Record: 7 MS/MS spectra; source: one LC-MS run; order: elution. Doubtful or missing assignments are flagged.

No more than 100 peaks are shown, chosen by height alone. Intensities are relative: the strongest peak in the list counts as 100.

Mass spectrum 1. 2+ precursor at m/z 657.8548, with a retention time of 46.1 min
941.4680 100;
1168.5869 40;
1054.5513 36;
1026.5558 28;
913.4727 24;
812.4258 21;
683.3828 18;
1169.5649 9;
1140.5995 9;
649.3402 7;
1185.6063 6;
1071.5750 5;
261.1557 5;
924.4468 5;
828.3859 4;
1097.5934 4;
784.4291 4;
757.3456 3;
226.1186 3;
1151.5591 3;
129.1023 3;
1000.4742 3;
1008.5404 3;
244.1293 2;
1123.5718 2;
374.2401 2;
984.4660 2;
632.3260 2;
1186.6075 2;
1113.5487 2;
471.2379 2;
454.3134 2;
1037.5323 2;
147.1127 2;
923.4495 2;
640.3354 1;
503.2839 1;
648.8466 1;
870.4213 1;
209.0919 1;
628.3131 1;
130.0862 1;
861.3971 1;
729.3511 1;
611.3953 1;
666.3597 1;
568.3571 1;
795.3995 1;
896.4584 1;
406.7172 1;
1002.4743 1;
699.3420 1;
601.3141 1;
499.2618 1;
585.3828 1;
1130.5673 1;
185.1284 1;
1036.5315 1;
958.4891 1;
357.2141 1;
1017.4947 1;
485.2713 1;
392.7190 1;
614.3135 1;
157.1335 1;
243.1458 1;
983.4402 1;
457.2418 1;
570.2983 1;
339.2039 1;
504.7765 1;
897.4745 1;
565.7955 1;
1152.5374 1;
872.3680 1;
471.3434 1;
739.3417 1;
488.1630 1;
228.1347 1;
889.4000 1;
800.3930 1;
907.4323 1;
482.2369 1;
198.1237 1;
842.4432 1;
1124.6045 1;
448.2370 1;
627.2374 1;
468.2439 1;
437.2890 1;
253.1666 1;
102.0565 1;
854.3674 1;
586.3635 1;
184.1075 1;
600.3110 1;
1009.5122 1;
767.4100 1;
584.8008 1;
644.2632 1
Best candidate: LAIRNDEELNK
Confidence: confident
Explained intensity: 84%
Cleavage: one end was not made by the enzyme
Ions assigned:
  102.0565 immonium E
  129.1023 y_1-H2O
  130.0862 y_1-NH3
  147.1127 y_1
  157.1335 a_2
  185.1284 b_2
  228.1347 internal LN
  243.1458 y_2-H2O
  244.1293 y_2-NH3
  261.1557 y_2
  357.2141 y_3-NH3
  374.2401 y_3
  406.7172 b_7++
  437.2890 b_4-NH3
  454.3134 b_4
  471.2379 b_8++
  485.2713 y_4-H2O
  488.1630 internal NDEE
  499.2618 internal IRND
  503.2839 y_4
  565.7955 y_9++
  568.3571 b_5
  584.8008 b_10++
  601.3141 y_10++
  614.3135 y_5-H2O
  632.3260 y_5
  648.8466 parent-H2O++
  649.3402 parent-NH3++
  666.3597 b_6-NH3
  683.3828 b_6
  784.4291 a_7
  795.3995 b_7-NH3
  812.4258 b_7
  861.3971 y_7
  913.4727 a_8
  923.4495 b_8-H2O
  924.4468 b_8-NH3
  941.4680 b_8
  1000.4742 y_8-NH3
  1017.4947 y_8
  1026.5558 a_9
  1037.5323 b_9-NH3
  1054.5513 b_9
  1113.5487 y_9-NH3
  1140.5995 a_10
  1151.5591 b_10-NH3
  1168.5869 b_10

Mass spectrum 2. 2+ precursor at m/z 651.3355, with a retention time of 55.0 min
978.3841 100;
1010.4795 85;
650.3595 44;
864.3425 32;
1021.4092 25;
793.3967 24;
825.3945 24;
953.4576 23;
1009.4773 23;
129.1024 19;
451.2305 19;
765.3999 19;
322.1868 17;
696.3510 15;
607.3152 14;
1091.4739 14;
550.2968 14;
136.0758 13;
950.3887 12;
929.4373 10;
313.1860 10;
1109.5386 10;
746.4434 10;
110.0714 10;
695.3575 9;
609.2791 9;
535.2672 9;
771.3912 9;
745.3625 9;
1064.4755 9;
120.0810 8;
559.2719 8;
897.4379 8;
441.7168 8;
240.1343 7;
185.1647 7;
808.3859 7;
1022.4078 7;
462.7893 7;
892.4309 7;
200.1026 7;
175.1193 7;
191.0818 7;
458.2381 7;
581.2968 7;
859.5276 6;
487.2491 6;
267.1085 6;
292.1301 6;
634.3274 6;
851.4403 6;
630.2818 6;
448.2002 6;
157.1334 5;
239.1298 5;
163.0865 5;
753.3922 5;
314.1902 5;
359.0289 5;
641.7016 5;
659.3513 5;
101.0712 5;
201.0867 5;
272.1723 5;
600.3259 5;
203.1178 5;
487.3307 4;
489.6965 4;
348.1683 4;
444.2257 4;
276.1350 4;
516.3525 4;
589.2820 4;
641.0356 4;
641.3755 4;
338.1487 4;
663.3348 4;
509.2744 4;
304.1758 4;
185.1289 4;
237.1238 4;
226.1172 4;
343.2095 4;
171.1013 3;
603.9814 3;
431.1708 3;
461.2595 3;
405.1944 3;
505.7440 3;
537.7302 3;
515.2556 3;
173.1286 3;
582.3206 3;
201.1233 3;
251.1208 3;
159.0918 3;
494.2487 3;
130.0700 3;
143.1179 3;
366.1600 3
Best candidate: LAHEVGWKYQA
Confidence: confident
Explained intensity: 20%
Cleavage: one end was not made by the enzyme
Ions assigned:
  101.0712 immonium Q
  110.0714 immonium H
  136.0758 immonium Y
  157.1334 a_2
  159.0918 immonium W
  185.1289 b_2
  200.1026 y_2-H2O
  201.0867 y_2-NH3
  304.1758 b_3-H2O
  322.1868 b_3
  451.2305 b_4
  461.2595 b_8++
  509.2744 y_4
  550.2968 b_5
  559.2719 y_9++
  607.3152 b_6
  695.3575 y_5
  765.3999 a_7
  793.3967 b_7
  851.4403 y_7

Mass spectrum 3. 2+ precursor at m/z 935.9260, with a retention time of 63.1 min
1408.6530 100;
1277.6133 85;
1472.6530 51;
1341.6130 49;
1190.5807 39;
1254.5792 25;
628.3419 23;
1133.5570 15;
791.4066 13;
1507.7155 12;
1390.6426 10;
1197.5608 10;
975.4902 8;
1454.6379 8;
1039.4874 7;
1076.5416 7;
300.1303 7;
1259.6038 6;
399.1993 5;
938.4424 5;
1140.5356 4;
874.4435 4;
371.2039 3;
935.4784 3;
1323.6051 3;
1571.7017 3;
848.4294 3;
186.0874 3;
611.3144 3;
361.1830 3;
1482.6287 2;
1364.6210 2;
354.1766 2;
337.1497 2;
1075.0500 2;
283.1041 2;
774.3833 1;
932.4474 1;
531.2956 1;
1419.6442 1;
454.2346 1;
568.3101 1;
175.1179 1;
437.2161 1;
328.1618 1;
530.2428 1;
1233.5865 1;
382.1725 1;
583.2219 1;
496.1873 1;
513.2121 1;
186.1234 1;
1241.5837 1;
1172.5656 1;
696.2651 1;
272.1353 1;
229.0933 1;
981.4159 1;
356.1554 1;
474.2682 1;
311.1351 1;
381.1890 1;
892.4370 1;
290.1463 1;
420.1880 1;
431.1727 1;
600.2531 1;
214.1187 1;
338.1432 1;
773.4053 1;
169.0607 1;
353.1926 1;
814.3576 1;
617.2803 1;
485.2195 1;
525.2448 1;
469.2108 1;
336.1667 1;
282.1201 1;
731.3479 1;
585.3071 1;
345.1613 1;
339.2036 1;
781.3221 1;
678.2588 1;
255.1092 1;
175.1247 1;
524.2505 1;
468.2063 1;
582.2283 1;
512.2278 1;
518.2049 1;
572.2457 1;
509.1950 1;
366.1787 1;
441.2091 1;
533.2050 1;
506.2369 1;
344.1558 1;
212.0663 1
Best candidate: ANNVMSGGTTM(+15.99)YPGIADR
Confidence: confident
Explained intensity: 89%
Species: Mus musculus
Cleavage: one end was not made by the enzyme
Ions assigned:
  169.0607 b_2-NH3
  175.1179 y_1
  186.0874 b_2
  186.1234 internal NV-CO
  214.1187 internal NV
  229.0933 internal NN
  272.1353 a_3
  282.1201 b_3-H2O
  283.1041 b_3-NH3
  290.1463 y_2
  300.1303 b_3
  328.1618 internal NNV
  339.2036 internal PGIA
  344.1558 y_3-NH3
  345.1613 internal NVM
  361.1830 y_3
  371.2039 a_4
  381.1890 b_4-H2O
  382.1725 b_4-NH3
  399.1993 b_4
  474.2682 y_4
  512.2278 b_5-H2O
  513.2121 b_5-NH3
  530.2428 b_5
  611.3144 y_6-NH3
  628.3419 y_6
  774.3833 y_7-NH3
  791.4066 y_7
  814.3576 b_9-H2O
  874.4435 y_8-CH4SO
  938.4424 y_8
  975.4902 y_9-CH4SO
  1039.4874 y_9
  1076.5416 y_10-CH4SO
  1133.5570 y_11-CH4SO
  1140.5356 y_10
  1190.5807 y_12-CH4SO
  1197.5608 y_11
  1254.5792 y_12
  1277.6133 y_13-CH4SO
  1323.6051 y_13-H2O
  1341.6130 y_13
  1408.6530 y_14-CH4SO
  1454.6379 y_14-H2O
  1472.6530 y_14
  1507.7155 y_15-CH4SO

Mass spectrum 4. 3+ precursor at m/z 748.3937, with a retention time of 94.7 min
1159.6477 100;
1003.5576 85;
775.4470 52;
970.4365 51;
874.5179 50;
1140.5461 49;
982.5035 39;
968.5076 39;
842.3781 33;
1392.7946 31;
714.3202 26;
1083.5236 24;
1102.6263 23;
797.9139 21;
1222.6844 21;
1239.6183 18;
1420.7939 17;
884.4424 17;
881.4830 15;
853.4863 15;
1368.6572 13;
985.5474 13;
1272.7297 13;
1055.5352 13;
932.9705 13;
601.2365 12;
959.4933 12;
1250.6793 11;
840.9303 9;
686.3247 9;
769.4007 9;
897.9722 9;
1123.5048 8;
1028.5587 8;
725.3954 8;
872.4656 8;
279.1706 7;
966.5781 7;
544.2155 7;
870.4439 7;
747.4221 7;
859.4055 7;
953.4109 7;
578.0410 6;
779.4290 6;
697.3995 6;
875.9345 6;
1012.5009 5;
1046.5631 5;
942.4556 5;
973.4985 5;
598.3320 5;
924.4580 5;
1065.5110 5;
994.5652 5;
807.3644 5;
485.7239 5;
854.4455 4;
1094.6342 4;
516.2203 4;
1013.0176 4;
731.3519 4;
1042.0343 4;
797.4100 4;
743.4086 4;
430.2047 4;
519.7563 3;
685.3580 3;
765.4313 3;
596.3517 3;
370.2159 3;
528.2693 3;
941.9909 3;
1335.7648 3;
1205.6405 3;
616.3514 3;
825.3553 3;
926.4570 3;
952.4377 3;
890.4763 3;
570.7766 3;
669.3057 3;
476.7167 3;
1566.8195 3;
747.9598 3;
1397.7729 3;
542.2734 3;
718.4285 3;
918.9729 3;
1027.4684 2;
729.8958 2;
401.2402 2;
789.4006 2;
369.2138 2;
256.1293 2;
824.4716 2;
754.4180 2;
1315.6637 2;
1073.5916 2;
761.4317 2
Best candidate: no reliable match

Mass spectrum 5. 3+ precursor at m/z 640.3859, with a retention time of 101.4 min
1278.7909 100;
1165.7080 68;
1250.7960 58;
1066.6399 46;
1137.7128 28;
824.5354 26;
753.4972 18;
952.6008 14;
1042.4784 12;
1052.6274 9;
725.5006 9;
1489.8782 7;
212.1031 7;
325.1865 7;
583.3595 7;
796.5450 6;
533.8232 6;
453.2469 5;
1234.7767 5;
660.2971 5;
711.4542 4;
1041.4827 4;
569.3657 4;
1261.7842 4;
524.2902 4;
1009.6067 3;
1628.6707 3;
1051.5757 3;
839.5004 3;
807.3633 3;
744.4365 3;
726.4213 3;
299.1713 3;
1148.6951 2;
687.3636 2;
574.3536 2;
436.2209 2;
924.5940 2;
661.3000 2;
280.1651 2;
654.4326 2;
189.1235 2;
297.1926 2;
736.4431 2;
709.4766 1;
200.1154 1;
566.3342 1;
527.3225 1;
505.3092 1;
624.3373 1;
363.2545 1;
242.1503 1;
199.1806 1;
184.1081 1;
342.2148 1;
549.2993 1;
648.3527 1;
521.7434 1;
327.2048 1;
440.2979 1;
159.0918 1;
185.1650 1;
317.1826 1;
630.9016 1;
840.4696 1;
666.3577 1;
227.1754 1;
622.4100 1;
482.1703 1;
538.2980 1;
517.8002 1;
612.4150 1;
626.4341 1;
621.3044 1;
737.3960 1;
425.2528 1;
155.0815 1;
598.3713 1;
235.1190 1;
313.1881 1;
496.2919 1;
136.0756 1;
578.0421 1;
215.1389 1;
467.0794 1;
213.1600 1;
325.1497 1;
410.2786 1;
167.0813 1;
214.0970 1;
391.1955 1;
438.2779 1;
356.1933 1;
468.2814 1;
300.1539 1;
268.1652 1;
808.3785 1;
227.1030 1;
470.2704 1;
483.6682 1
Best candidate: LLGRVTIAQGGVLPNIQAV
Confidence: confident
Explained intensity: 80%
Cleavage: one end was not made by the enzyme
Ions assigned:
  184.1081 internal PN-CO
  185.1650 internal VL-CO
  189.1235 y_2
  199.1806 a_2
  212.1031 internal PN
  213.1600 internal VL
  215.1389 internal TI
  227.1754 b_2
  242.1503 internal IQ
  299.1713 y_3-H2O
  300.1539 y_3-NH3
  313.1881 internal IAQ
  317.1826 y_3
  325.1865 internal LPN
  327.2048 internal GGVL
  356.1933 internal NIQ
  440.2979 b_4
  453.2469 internal PNIQ
  468.2814 b_9-NH3++
  505.3092 b_10++
  533.8232 b_11++
  574.3536 b_12-H2O++
  583.3595 b_12++
  622.4100 b_6-H2O
  624.3373 y_6-NH3
  630.9016 b_13-H2O++
  725.5006 a_7
  736.4431 b_15-H2O++
  753.4972 b_7
  796.5450 a_8
  824.5354 b_8
  924.5940 a_9
  952.6008 b_9
  1009.6067 b_10
  1066.6399 b_11
  1137.7128 a_12
  1148.6951 b_12-NH3
  1165.7080 b_12
  1250.7960 a_13
  1278.7909 b_13
  1489.8782 b_15

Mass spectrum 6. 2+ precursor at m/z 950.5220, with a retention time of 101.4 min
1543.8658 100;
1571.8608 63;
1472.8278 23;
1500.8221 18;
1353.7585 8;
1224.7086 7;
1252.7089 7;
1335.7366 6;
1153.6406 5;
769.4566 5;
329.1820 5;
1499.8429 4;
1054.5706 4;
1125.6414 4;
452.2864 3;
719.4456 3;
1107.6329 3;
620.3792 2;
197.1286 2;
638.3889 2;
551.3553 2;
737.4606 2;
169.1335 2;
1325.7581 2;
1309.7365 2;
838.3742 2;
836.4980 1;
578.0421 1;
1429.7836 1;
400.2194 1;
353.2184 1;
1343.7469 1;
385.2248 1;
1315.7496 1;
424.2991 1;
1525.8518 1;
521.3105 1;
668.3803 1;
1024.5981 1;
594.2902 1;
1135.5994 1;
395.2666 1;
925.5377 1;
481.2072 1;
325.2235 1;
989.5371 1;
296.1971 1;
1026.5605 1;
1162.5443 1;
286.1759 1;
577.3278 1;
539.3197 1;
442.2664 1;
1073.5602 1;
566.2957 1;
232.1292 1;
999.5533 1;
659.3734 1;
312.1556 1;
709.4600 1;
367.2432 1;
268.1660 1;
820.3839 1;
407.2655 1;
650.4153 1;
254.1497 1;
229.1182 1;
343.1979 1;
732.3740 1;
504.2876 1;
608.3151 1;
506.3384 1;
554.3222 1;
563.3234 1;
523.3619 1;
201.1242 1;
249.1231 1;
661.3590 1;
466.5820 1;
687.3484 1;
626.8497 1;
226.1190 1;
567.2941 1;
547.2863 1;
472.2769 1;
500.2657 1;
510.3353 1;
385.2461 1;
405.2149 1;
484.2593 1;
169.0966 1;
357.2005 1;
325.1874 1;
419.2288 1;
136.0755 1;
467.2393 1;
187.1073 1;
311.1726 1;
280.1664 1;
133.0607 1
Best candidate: VETGILRPGMVVTFAPVN
Confidence: fairly confident
Explained intensity: 83%
Species: Mus musculus
Cleavage: one end was not made by the enzyme
Ions assigned:
  133.0607 y_1
  169.0966 internal AP
  169.1335 internal PV-CO
  197.1286 internal PV
  201.1242 a_2
  229.1182 b_2
  232.1292 y_2
  249.1231 internal TF
  268.1660 internal APV
  311.1726 y_3-H2O
  312.1556 b_3-H2O
  329.1820 y_3
  367.2432 internal LRP
  385.2461 internal TGIL
  400.2194 y_4
  419.2288 internal VTFA
  484.2593 internal PGMVV
  547.2863 y_5
  577.3278 b_11++
  668.3803 b_13-H2O++
  769.4566 b_7
  1054.5706 b_10
  1125.6414 a_11
  1153.6406 b_11
  1224.7086 a_12
  1252.7089 b_12
  1325.7581 a_13
  1335.7366 b_13-H2O
  1353.7585 b_13
  1472.8278 a_14
  1500.8221 b_14
  1543.8658 a_15
  1571.8608 b_15

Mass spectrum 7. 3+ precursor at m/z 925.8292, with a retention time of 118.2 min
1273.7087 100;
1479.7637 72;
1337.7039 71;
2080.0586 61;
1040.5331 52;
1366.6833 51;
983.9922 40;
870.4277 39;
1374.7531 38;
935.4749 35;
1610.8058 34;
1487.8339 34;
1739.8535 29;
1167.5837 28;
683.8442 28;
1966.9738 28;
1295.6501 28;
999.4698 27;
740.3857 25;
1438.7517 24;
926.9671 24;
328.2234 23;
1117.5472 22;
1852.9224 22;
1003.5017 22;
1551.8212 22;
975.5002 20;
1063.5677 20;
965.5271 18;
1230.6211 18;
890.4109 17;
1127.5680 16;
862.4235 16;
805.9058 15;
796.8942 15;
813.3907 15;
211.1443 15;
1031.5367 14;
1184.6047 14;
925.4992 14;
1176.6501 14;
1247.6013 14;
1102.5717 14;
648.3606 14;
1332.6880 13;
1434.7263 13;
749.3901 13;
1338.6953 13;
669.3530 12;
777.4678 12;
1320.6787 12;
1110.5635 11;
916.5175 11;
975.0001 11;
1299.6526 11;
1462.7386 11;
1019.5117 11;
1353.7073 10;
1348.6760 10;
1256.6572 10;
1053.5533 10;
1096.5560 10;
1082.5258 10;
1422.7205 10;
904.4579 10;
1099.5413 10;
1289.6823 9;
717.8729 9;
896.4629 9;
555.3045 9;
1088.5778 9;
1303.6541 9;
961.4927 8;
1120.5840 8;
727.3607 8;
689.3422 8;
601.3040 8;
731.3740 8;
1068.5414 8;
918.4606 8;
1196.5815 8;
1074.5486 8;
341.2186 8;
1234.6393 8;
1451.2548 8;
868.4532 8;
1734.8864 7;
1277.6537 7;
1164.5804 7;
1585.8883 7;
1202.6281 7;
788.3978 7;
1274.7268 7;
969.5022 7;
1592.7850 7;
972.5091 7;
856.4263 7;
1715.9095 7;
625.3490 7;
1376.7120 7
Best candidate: GIVKHLEGMSDQAIMELNLPTGIPIV
Confidence: fairly confident
Explained intensity: 40%
Species: Mus musculus
Cleavage: one end was not made by the enzyme
Ions assigned:
  211.1443 internal LP
  328.2234 y_3
  341.2186 internal LNL
  683.8442 b_13++
  731.3740 b_14-H2O++
  740.3857 b_14++
  777.4678 b_7
  796.8942 b_15-H2O++
  805.9058 b_15++
  870.4277 b_16++
  918.4606 b_17-NH3++
  965.5271 b_9
  983.9922 b_18++
  1031.5367 b_19-H2O++
  1040.5331 b_19++
  1167.5837 b_11
  1295.6501 b_12
  1348.6760 b_13-H2O
  1366.6833 b_13
  1462.7386 b_14-NH3
  1479.7637 b_14
  1592.7850 b_15-H2O
  1610.8058 b_15
  1739.8535 b_16
  1852.9224 b_17
  1966.9738 b_18
  2080.0586 b_19

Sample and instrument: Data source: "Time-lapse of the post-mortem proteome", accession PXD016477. The sample derives from Mus musculus. Dentaries cleaned, crushed, HCl-demineralised; pellet resuspended in ammonium bicarbonate/DTT/urea, trypsin digested; nano-LC C18 120 min gradient on Q Exactive, DDA top-10, label-free spectral counting. Sample details: strain: CBB6F1; material: mandible (dentary); genotype: wild type; treatment: post-mortem at 21 °C; time: 24 h post-mortem. The proteins were cleaved with trypsin. Run on Q Exactive.